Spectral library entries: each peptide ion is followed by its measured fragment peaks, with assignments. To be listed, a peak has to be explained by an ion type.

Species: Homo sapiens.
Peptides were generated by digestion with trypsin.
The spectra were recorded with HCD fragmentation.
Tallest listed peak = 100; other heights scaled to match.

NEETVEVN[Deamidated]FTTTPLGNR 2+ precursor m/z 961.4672
173.129 4 internal TV-CO
175.121 11 y1
201.125 4 internal TV
213.089 9 internal ET-H2O
216.099 20 a2
226.084 15 b2-H2O
227.068 4 b2-NH3
229.121 4 internal VE
231.099 3 internal ET
244.095 62 b2
259.094 5 internal EE
289.163 3 y2
312.157 5 internal ETV-H2O
330.167 6 internal ETV
346.185 23 y3
355.128 4 b3-H2O
356.112 5 b3-NH3
373.137 46 b3
456.176 58 b4-H2O
459.213 3 internal EETV
459.273 3 y4
474.186 36 b4
539.298 10 y5-NH3
555.244 33 b5-H2O
556.324 86 y5
573.257 15 b5
657.371 35 y6
684.290 14 b6-H2O
702.293 17 b6
758.420 36 y7
801.363 4 b7
859.469 53 y8
1006.535 46 y9
1121.571 100 y10
1220.639 50 y11
1331.676 11 y12-H2O
1349.684 85 y12
1448.744 23 y13
1549.785 18 y14
Confidence: 0.99

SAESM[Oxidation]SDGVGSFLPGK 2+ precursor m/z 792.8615
102.055 6 imm(E)
120.081 6 imm(F)
129.102 47 y1-H2O
130.086 9 y1-NH3
131.081 9 a2
147.113 23 y1
155.081 3 internal PG
159.076 16 b2
186.123 5 y2-H2O
187.108 3 y2-NH3
204.134 21 y2
211.144 2 internal LP
214.118 2 internal GVG
217.081 3 internal ES
226.118 12 internal VGS-H2O
235.074 4 internal SM[Oxidation]
244.129 10 internal VGS
283.176 6 y3-H2O
288.118 7 b3
301.186 100 y3
375.147 3 b4
414.270 8 y4
705.392 12 y7
861.482 6 y9
976.508 5 y10
1063.537 11 y11
1297.608 4 y13
Confidence: 0.99

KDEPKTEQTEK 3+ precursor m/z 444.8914
101.071 11 imm(Q)
101.108 6 a1
102.055 15 imm(E)
129.102 100 y1-H2O
130.086 35 y1-NH3
147.113 60 y1
226.119 4 b2-H2O
227.101 6 b2-NH3
244.128 4 b2
258.147 9 y2-H2O
276.153 4 y2
355.160 4 b3-H2O
356.146 5 b3-NH3
377.203 6 y3
439.217 9 parent-NH3^3+
470.222 3 b4
471.748 6 y8-H2O^2+
480.752 18 y8^2+
488.237 3 y4-NH3
505.261 4 y4
536.267 4 y9-H2O^2+
602.788 6 y10^2+
634.299 7 y5
735.350 13 y6
Confidence: 0.99